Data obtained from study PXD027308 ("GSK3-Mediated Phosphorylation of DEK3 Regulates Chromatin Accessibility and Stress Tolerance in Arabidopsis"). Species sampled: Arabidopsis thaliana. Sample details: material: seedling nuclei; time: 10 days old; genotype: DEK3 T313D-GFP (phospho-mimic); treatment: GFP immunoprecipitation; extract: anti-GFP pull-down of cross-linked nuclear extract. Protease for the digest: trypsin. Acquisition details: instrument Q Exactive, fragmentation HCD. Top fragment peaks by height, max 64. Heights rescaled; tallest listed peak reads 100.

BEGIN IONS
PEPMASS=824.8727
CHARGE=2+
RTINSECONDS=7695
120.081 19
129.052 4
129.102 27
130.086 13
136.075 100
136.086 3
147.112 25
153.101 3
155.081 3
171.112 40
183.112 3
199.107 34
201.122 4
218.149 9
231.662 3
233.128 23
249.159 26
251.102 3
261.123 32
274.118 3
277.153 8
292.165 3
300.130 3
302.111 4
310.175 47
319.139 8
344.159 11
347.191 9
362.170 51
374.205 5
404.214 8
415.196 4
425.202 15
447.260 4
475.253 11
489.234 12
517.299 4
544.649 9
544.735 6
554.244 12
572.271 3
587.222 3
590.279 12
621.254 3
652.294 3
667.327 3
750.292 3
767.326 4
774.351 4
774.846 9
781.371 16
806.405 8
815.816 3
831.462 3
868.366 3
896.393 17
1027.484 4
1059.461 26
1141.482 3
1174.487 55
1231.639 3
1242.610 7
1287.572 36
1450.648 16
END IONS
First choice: TPYLDYDNLEDYK, probability 99%
PTMs: none
Chemical formula: C75H105N15O27
Theoretical neutral mass: 1647.7304 Da
Precursor error: +0.3 ppm
Bond coverage: 12 of 12
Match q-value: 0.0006
Precursor neutral mass: 1647.731 Da
Residues the ladder does not order: none
Marked peaks:
129.10: y1-H2O
130.09: y1-NH3
136.08: imm. Y
147.11: y1
171.11: a2
199.11: b2
233.13: int. PY-CO
249.16: int. YL-CO
261.12: int. PY
277.15: int. YL
292.17: y2-H2O
310.18: y2
344.16: b3-H2O
362.17: b3
374.21: int. PYL
425.20: y3
447.26: a4
475.25: b4
489.23: int. PYLD
554.24: y4
572.27: b5-H2O
590.28: b5
652.29: int. PYLDY
667.33: y5
767.33: int. PYLDYD
774.35: y12 2+
781.37: y6
868.37: b7
896.39: y7
1059.46: y8
1174.49: y9
1287.57: y10